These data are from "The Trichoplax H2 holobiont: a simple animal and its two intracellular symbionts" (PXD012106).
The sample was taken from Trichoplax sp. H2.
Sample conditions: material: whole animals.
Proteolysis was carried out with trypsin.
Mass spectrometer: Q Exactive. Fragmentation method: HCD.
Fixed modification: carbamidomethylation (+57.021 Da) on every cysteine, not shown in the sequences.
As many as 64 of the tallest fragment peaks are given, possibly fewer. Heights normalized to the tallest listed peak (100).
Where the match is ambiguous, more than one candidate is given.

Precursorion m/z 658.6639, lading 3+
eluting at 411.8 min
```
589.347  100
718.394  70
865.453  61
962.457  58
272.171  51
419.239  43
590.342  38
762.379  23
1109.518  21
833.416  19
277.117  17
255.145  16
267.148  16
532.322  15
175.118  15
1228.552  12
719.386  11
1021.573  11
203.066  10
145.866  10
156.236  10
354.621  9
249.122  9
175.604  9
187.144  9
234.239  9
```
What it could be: {"FRDETLAEFFEGLFPR": "99%"}
PTMs: none | Elemental formula: C93H132N22O26 | Precursor error: +0.8 ppm | Matched intensity: 77% | Backbone bonds with an ion: 10 of 15 | Protein: MI domain-containing protein (TRIADDRAFT_23262, B3RS05)
Peak annotations: y1 (175.118), internal EF-CO (249.122), y2-NH3 (255.145), y2 (272.171), internal EF (277.117), y3 (419.239), y4 (532.322), y5 (589.347), y6 (718.394), b6 (762.379), b7 (833.416), y7 (865.453), b8 (962.457), b9 (1109.518)